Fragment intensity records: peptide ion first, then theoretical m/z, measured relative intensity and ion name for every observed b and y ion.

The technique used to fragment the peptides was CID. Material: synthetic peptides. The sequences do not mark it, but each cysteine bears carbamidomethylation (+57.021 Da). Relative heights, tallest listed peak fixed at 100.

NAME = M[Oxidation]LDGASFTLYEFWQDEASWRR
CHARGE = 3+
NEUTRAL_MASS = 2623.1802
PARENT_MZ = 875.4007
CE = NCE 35
mz, Abundance, Annotation
261.127, 2, b2
376.154, 3, b3
402.709, 2, y6^2+
504.212, 2, b5
591.244, 1, b6
690.826, 2, y10^2+
738.313, 2, b7
755.347, 3, y11^2+
804.411, 2, y6
836.879, 11, y12^2+
839.360, 4, b8
893.421, 6, y13^2+
943.945, 15, y14^2+
952.444, 1, b9
1017.479, 20, y15^2+
1060.995, 46, y16^2+
1096.513, 7, y17^2+
1125.024, 47, y18^2+
1182.538, 100, y19^2+
1239.080, 9, y20^2+
1244.550, 4, b11

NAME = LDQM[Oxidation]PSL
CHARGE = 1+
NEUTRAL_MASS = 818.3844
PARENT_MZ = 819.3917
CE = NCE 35
mz, Abundance, Annotation
316.187, 8, y3
357.177, 14, b3
463.222, 9, y4
504.212, 100, b4
591.281, 10, y5
601.265, 4, b5
688.297, 16, b6
706.308, 3, y6

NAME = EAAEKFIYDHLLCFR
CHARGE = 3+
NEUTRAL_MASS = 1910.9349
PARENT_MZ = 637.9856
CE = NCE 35
mz, Abundance, Annotation
201.087, 3, b2
322.187, 2, y2
401.167, 2, b4
423.226, 38, y6^2+
480.740, 6, y7^2+
482.218, 17, y3
529.262, 1, b5
562.271, 14, y8^2+
595.302, 100, y4
602.785, 18, b10^2+
618.813, 12, y9^2+
659.327, 13, b11^2+
676.330, 2, b6
692.348, 31, y10^2+
708.386, 38, y5
715.869, 3, b12^2+
756.395, 20, y11^2+
789.414, 3, b7
820.916, 12, y12^2+
845.445, 5, y6
856.435, 18, y13^2+
869.419, 1, b14^2+
891.953, 1, y14^2+
952.477, 1, b8
960.472, 3, y7
1067.504, 8, b9

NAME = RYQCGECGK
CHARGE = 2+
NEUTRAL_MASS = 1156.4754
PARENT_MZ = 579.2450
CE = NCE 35
mz, Abundance, Annotation
204.134, 11, y2
275.618, 2, y5^2+
320.172, 9, b2
333.145, 10, b5^2+
364.165, 58, y3
397.666, 11, b6^2+
419.663, 4, y7^2+
448.230, 28, b3
477.681, 4, b7^2+
493.208, 12, y4
501.194, 24, y8^2+
550.229, 52, y5
608.261, 29, b4
665.282, 17, b5
710.260, 18, y6
794.325, 100, b6
838.318, 2, y7
954.356, 49, b7
1001.382, 9, y8
1011.377, 48, b8

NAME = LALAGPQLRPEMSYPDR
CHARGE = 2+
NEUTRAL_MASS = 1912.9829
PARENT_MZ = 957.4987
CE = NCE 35
mz, Abundance, Annotation
298.213, 2, b3
369.250, 2, b4
387.199, 9, y3
523.324, 1, b6
550.262, 7, y4
575.769, 1, y9^2+
632.311, 3, y10^2+
637.294, 9, y5
651.382, 3, b7
744.867, 15, y12^2+
764.466, 13, b8
768.334, 60, y6
773.378, 16, y13^2+
808.896, 15, y14^2+
865.438, 10, y15^2+
897.377, 1, y7
900.957, 6, y16^2+
920.568, 31, b9
994.430, 72, y8
1017.620, 1, b10
1146.663, 56, b11
1150.531, 1, y9
1263.615, 1, y10
1277.703, 9, b12
1364.735, 11, b13
1391.674, 1, y11
1527.799, 36, b14
1624.852, 2, b15
1739.879, 100, b16

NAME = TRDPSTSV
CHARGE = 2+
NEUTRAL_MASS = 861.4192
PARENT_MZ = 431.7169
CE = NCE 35
mz, Abundance, Annotation
205.118, 47, y2
258.156, 21, b2
306.166, 12, y3
329.661, 6, b6^2+
373.183, 100, b3
381.193, 6, y7^2+
393.198, 9, y4
470.236, 3, b4
490.251, 6, y5
557.268, 18, b5
605.278, 21, y6
658.315, 94, b6
745.348, 76, b7

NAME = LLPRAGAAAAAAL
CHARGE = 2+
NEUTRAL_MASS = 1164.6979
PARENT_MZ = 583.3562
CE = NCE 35
mz, Abundance, Annotation
274.176, 7, y3
411.253, 3, b9^2+
446.772, 10, b10^2+
470.272, 48, y11^2+
480.329, 10, b4
482.290, 31, b11^2+
487.287, 7, y6
517.809, 100, b12^2+
526.814, 14, y12^2+
551.366, 14, b5
821.499, 10, b9
892.536, 7, b10
939.537, 10, y11
963.573, 10, b11

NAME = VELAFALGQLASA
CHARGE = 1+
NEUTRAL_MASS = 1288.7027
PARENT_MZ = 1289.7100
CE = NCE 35
mz, Abundance, Annotation
631.345, 6, b6
659.372, 7, y7
730.409, 6, y8
744.429, 17, b7
801.451, 7, b8
877.478, 6, y9
929.509, 43, b9
948.515, 2, y10
1042.593, 98, b10
1061.599, 3, y11
1113.630, 100, b11
1200.662, 56, b12

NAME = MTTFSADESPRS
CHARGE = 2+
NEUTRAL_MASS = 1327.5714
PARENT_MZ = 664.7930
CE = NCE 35
mz, Abundance, Annotation
233.095, 6, b2
262.151, 3, y2
334.143, 4, b3
359.204, 45, y3
424.691, 3, y8^2+
446.236, 66, y4
481.212, 5, b4
498.225, 5, y9^2+
548.749, 34, y10^2+
568.244, 10, b5
575.278, 30, y5
599.273, 10, y11^2+
612.272, 39, b11^2+
639.281, 9, b6
690.305, 57, y6
754.308, 13, b7
761.342, 55, y7
848.374, 100, y8
883.350, 17, b8
970.382, 18, b9
995.443, 36, y9
1067.435, 1, b10
1096.491, 39, y10
1197.538, 5, y11

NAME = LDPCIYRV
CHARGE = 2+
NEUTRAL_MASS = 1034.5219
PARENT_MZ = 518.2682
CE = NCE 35
mz, Abundance, Annotation
229.118, 3, b2
404.213, 100, y6^2+
437.251, 2, y3
459.729, 6, b7^2+
599.286, 1, b5
807.418, 9, y6